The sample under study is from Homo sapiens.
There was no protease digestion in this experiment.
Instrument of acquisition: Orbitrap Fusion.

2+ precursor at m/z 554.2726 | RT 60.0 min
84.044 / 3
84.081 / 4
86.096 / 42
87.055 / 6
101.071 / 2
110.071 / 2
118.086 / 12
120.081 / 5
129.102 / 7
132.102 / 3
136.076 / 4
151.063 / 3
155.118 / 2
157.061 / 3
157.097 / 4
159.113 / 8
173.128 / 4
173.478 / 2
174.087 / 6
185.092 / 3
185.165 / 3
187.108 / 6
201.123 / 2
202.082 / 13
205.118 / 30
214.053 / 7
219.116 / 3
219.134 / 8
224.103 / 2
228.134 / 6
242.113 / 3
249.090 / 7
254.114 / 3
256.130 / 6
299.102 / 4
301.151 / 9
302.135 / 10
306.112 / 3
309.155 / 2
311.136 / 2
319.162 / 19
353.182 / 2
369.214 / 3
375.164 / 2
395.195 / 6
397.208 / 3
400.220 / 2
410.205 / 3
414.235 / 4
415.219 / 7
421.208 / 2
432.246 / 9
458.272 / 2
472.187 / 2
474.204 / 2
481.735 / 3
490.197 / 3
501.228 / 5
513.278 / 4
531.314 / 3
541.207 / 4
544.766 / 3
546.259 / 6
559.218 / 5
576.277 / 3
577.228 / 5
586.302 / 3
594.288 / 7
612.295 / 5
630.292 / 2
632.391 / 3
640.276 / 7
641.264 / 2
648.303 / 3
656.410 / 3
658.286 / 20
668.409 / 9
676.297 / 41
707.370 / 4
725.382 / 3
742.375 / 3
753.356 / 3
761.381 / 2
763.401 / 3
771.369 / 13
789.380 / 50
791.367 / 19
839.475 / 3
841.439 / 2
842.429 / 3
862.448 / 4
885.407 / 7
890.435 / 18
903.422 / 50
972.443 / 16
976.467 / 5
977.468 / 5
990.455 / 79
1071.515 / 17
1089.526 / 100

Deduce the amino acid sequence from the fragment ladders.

The precursor m/z of 554.2726 at charge 2+ translates to a neutral mass of 1106.531 Da.

In the y series, reading runs from the C-terminus and begins at water plus a proton (19.018):
y1 118.086: +99.068 = V
y2 205.118: +87.032 = S
y3 319.162: +114.044 = N
y4 432.246: +113.084 = L/I
y5 531.314: +99.068 = V
MH+ - last y ion: 576.22 = residues left unassigned

Series: b; read from: N-terminus; start: a proton (1.007):
b2 249.090: +248.083 = a gap that fits M(+15.99) + T (order open)
b3 306.112: +57.022 = G
b5 490.197: +184.085 = a gap that fits P + S (order open)
b6 577.228: +87.031 = S
b7 676.297: +99.069 = V
b8 789.380: +113.083 = L/I
b9 903.422: +114.042 = N
b10 990.455: +87.033 = S
What remains between the final b ion and the whole peptide (MH+, less water)? 99.07 = V

So far the sequence reads <gap 248.083>G<gap 184.085>SVLNSV, with masses in place of the unread parts. Any L could be I.

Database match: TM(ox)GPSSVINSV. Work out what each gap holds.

248.083 = TM(ox) (calculated 248.083)
184.085 = PS (calculated 184.085)
Peptide mass: 1106.528 Da (calculated).

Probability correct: 0.99
Peak annotations: 86.096 = immonium L/I | 87.055 = immonium N | 118.086 = y1+ | 174.087 = internal NS-CO | 185.092 = b2-CH4SO+ | 187.108 = y2-H2O+ | 202.082 = internal NS | 205.118 = y2+ | 228.134 = internal IN | 242.113 = b3-CH4SO+ | 249.090 = b2+ | 301.151 = y3-H2O+ | 302.135 = y3-NH3+ | 306.112 = b3+ | 319.162 = y3+ | 414.235 = y4-H2O+ | 415.219 = y4-NH3+ | 432.246 = y4+ | 472.187 = b5-H2O+ | 490.197 = b5+ | 531.314 = y5+ | 559.218 = b6-H2O+ | 577.228 = b6+ | 612.295 = b7-CH4SO+ | 648.303 = a7+ | 658.286 = b7-H2O+ | 676.297 = b7+ | 725.382 = b8-CH4SO+ | 761.381 = a8+ | 771.369 = b8-H2O+ | 789.380 = b8+ | 841.439 = y9-H2O+ | 842.429 = y9-NH3+ | 885.407 = b9-H2O+ | 903.422 = b9+ | 972.443 = b10-H2O+ | 990.455 = b10+